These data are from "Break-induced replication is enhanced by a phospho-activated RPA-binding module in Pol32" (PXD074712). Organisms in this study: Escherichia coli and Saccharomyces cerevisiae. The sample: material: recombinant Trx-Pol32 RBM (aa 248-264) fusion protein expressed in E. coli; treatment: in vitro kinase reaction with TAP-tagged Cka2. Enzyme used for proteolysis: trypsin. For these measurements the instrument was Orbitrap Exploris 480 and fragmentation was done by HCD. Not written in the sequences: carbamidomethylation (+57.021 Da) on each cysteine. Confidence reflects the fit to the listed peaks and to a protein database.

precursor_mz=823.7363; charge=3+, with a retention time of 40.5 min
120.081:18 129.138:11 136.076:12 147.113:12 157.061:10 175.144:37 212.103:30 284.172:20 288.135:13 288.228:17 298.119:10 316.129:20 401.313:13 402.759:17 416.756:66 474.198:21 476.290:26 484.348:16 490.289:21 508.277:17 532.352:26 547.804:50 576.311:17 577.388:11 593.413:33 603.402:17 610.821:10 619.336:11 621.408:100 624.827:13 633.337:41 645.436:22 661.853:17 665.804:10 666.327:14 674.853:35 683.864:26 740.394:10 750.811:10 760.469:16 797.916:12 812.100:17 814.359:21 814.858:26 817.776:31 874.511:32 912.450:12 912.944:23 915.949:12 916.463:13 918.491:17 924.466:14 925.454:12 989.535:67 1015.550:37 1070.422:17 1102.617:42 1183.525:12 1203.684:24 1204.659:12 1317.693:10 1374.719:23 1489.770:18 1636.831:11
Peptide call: QLGHEVTGSDAN[Ammonia-loss]VYPPMSTLLEK
Estimated confidence: 25%
Close rivals: Q[Ammonia-loss]LGHEVTGSDANVYPPMSTLLEK - 10%; none of these - 65%
The peaks do not settle the modification site.
Precursor neutral mass: 2468.187 Da
Interpreted peaks, taking the likeliest candidate:
120.081 18 none
129.138 11 none
136.076 12 Y immonium
147.113 12 y1
157.061 10 none
175.144 37 none
212.103 30 none
284.172 20 none
288.135 13 none
288.228 17 none
298.119 10 none
316.129 20 none
401.313 13 none
402.759 17 none
416.756 66 none
474.198 21 none
476.290 26 none
484.348 16 none
490.289 21 none
508.277 17 y9++
532.352 26 none
547.804 50 none
576.311 17 none
577.388 11 none
593.413 33 none
603.402 17 none
610.821 10 none
619.336 11 none
621.408 100 none
624.827 13 none
633.337 41 none
645.436 22 none
661.853 17 none
665.804 10 none
666.327 14 none
674.853 35 none
683.864 26 none
740.394 10 none
750.811 10 none
760.469 16 none
797.916 12 none
812.100 17 none
814.359 21 none
814.858 26 none
817.776 31 none
874.511 32 none
912.450 12 none
912.944 23 none
915.949 12 none
916.463 13 none
918.491 17 y8
924.466 14 none
925.454 12 none
989.535 67 none
1015.550 37 y9
1070.422 17 none
1102.617 42 none
1183.525 12 none
1203.684 24 none
1204.659 12 none
1317.693 10 none
1374.719 23 y12
1489.770 18 none
1636.831 11 none